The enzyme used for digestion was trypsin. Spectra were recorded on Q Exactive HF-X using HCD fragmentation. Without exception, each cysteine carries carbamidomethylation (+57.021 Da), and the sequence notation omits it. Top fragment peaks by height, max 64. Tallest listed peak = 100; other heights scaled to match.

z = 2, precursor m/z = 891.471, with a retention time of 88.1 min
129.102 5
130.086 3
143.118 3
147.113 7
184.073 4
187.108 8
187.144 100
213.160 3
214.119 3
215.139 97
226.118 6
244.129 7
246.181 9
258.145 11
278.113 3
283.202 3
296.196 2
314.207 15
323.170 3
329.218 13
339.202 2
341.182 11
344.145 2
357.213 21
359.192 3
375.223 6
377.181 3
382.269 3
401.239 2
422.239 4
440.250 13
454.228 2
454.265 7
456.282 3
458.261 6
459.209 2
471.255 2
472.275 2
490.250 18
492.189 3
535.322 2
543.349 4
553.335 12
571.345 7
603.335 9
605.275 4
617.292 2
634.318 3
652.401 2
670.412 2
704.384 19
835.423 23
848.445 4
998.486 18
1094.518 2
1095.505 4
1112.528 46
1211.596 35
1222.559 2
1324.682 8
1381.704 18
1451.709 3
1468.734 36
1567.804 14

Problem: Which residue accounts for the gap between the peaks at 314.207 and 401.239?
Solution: The step is 87.032; serine (S) has residue mass 87.032 and matches it.

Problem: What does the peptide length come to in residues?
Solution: 16 residues.

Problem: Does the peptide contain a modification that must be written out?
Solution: No reportable modification.

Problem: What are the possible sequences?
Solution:
* TIVSGLVNYMTIDEVK - near certain

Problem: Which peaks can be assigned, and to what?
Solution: 147.113 [y1], 246.181 [y2], 375.223 [y3], 490.250 [y4], 603.335 [y5], 704.384 [y6], 835.423 [y7], 998.486 [y8], 1112.528 [y9], 1211.596 [y10], 1324.682 [y11], 1381.704 [y12], 1468.734 [y13], 1567.804 [y14], 215.139 [b2], 314.207 [b3], 401.239 [b4], 458.261 [b5], 571.345 [b6], 670.412 [b7], 129.102 [y1-H2O], 130.086 [y1-NH3], 357.213 [y3-H2O], 1094.518 [y9-H2O], 1095.505 [y9-NH3], 1451.709 [y13-NH3], 296.196 [b3-H2O], 440.250 [b5-H2O], 553.335 [b6-H2O], 652.401 [b7-H2O], 187.144 [a2], 543.349 [a6], 187.108 [internal-VS], 213.160 [internal-IV], 214.119 [internal-VN], 226.118 [internal-VSG-H2O], 244.129 [internal-VSG], 258.145 [internal-SGL], 278.113 [internal-NY], 344.145 [internal-DEV], 377.181 [internal-VNY], 459.209 [internal-TIDE]

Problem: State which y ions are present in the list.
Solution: y1, y2, y3, y4, y5, y6, y7, y8, y9, y10, y11, y12, y13 and y14.

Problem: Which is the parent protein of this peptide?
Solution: Nucleic acid-binding protein (A0A0F7SIR2), residues 277 to 292.

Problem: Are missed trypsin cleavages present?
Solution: No missed sites.

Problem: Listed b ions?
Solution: b2, b3, b4, b5, b6 and b7.